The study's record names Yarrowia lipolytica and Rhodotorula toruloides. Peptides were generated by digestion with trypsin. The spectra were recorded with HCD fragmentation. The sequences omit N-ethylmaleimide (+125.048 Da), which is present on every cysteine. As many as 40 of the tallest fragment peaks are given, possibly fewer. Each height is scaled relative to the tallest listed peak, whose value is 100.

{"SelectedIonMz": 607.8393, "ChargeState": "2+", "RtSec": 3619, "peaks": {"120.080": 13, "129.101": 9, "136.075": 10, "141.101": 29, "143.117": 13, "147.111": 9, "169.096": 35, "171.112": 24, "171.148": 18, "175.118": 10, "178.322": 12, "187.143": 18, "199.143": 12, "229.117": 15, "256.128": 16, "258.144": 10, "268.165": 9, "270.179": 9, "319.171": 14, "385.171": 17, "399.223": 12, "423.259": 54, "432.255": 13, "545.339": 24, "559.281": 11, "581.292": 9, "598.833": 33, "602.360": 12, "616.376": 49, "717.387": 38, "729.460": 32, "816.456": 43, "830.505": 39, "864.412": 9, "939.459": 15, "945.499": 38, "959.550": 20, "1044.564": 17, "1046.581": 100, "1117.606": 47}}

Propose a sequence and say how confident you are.
VAVEVDASGLVR
Estimated probability: 0.98

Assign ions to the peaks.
[(143.12, "a(2)"), (171.11, "b(2)"), (175.12, "y(1)"), (258.14, "internal-SGL"), (270.18, "b(3)"), (399.22, "b(4)"), (598.83, "parent-H2O²⁺"), (602.36, "y(6)"), (717.39, "y(7)"), (816.46, "y(8)"), (945.50, "y(9)"), (1044.56, "y(10)")]
Probably mixed in: PASETLALLSGR, 2+, precursor 607.84. Ions: b(2) 169.10, b(3) 256.13, y(3) 319.17, b(4) 385.17, y(4) 432.26, y(5) 545.34, y(6) 616.38, y(7) 729.46, y(8) 830.51, y(9) 959.55, y(10) 1046.58